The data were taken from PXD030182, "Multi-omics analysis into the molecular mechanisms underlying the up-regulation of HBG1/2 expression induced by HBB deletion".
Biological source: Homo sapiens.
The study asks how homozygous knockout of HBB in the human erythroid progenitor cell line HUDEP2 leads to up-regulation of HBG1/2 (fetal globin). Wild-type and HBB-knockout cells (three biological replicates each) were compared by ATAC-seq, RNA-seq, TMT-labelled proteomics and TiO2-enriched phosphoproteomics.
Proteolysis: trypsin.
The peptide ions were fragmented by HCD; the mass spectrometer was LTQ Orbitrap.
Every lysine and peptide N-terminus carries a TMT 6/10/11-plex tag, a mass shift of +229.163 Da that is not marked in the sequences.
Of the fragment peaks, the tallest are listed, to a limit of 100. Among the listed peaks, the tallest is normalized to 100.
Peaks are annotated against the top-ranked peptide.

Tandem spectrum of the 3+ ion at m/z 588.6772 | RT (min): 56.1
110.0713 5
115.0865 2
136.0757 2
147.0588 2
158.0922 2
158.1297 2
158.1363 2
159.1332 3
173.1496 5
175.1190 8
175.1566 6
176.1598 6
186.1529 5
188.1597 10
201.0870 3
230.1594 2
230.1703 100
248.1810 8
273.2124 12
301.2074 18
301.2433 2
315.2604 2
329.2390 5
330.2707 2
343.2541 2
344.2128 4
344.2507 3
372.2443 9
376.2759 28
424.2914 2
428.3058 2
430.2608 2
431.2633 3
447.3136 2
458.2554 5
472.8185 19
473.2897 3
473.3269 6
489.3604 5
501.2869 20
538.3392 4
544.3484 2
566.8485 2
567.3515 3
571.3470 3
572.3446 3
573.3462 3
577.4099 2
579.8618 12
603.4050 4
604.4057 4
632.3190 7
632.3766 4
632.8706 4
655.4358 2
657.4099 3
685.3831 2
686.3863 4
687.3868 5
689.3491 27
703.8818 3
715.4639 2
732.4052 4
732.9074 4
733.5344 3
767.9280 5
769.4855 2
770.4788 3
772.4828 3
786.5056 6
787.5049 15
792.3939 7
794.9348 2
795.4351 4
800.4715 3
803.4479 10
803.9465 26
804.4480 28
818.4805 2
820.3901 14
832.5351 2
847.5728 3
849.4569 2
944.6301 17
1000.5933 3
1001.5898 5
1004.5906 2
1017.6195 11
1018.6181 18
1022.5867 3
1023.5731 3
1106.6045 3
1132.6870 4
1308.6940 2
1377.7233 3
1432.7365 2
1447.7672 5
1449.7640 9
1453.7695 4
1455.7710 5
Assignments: [(230.17, "intact tag"), (273.21, "a1"), (301.21, "b1"), (344.25, "a2"), (372.24, "b2"), (376.28, "y1"), (424.29, "y3++"), (472.82, "y4++"), (473.29, "a3"), (501.29, "b3"), (538.34, "y5++"), (566.85, "y6++"), (567.35, "y6++ 13C"), (689.35, "b5"), (732.41, "y9++"), (732.91, "y9++ 13C"), (733.53, "y2"), (792.39, "a6"), (820.39, "b6"), (847.57, "y3"), (944.63, "y4"), (1132.69, "y6")]
Suggested sequence: AAEMGMPNKK (99%)
Mods: only the fixed ones
Calculated mass: 1763.0042 Da
Protein match: Centriolar coiled-coil protein of 110 kDa (CCP110, O43303)
Position in protein: 927-936
Organism: Homo sapiens
Measured neutral mass: 1763.010 Da